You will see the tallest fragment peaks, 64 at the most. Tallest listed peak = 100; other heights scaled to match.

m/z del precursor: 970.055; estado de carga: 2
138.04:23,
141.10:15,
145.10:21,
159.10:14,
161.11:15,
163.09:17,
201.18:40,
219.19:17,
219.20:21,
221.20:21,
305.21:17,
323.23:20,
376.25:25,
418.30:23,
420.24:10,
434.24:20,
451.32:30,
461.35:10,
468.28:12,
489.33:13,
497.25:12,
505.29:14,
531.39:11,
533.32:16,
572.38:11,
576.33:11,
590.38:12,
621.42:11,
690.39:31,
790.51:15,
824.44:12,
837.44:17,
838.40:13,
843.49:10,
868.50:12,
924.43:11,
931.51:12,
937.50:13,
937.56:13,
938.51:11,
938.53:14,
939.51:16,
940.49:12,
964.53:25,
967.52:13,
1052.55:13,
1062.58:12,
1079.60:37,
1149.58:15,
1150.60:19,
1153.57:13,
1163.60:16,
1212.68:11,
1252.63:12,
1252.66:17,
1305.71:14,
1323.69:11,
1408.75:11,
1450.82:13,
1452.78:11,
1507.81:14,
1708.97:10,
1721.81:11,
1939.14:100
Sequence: (itraq8)-AITLSPN(deam)ATLYAVGSR
P(correct): 0.45
Runners-up: (itraq8)-AITLSPNATLYAVGSR at M+1, probability 0.20; something unlisted, probability 0.35
The 1 Da shift has two readings: isotope or deamidation.
Measured neutral mass: 1938.095 Da
Ions assigned, assuming the first:
intact tag: 305.21
b1: 376.25
a2: 461.35
b2: 489.33
b3: 590.38
b5: 790.51
y9: 937.50
y10: 1052.55
y11: 1149.58
b11: 1450.82

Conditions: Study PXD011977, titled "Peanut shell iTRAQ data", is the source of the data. The sample was obtained from Arachis hypogaea. Sample details: run type: fraction series; material: shell; extract: high-pH reversed-phase peptide fraction; itraq channels: mixed treatment conditions. Enzyme used for proteolysis: trypsin. Acquisition was done on TripleTOF 5600.